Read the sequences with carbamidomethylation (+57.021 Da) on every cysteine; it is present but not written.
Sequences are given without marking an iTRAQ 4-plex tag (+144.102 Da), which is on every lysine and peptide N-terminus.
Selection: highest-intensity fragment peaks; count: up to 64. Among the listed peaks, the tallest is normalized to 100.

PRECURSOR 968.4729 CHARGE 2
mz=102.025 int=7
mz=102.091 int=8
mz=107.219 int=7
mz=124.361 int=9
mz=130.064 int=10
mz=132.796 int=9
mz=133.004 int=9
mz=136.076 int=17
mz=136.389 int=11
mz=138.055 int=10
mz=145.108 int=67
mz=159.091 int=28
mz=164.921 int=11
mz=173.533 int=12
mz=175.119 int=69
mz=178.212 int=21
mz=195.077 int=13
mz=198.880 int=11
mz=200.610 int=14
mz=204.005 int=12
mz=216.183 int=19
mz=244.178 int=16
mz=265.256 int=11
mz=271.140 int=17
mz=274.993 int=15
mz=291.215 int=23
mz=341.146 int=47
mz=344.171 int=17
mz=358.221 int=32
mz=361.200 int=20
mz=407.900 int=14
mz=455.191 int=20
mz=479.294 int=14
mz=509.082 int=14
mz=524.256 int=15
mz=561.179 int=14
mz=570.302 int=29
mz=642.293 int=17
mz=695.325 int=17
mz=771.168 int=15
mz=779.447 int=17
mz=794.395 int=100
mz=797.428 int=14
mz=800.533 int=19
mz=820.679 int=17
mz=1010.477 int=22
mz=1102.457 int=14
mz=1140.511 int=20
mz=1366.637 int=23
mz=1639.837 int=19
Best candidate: VNPDQVETDVGNYWR
P(correct): 0.99
Molecular formula: C82[13C]3H126N23[15N]O28
Calculated mass: 1934.9244 Da
Precursor mass error: +3.5 ppm
Share of listed intensity explained: 58%
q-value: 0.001
Organism: Mus musculus
Stretches of unproven order: P3-D4, Q5-V6, T8-D9, G11-N12
Interpreted peaks: 175.12 is y1, 361.20 is y2, 524.26 is y3, 695.33 is y5, 794.40 is y6, 1010.48 is y8, 1366.64 is y11, 244.18 is b1, 358.22 is b2, 570.30 is b4, 797.43 is b6, 344.17 is y2-NH3, 216.18 is a1, 271.14 is int VGN, 341.15 is int PDQ, 455.19 is int NPDQ, 136.08 is imm. Y, 159.09 is imm. W, 145.11 is intact tag

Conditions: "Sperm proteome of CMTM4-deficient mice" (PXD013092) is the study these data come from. Organism of origin: Mus musculus. The sample: material: sperm; itraq mix: Cmtm4 knockout and wild type. The peptides result from digestion with trypsin. Instrument for these spectra: Q Exactive.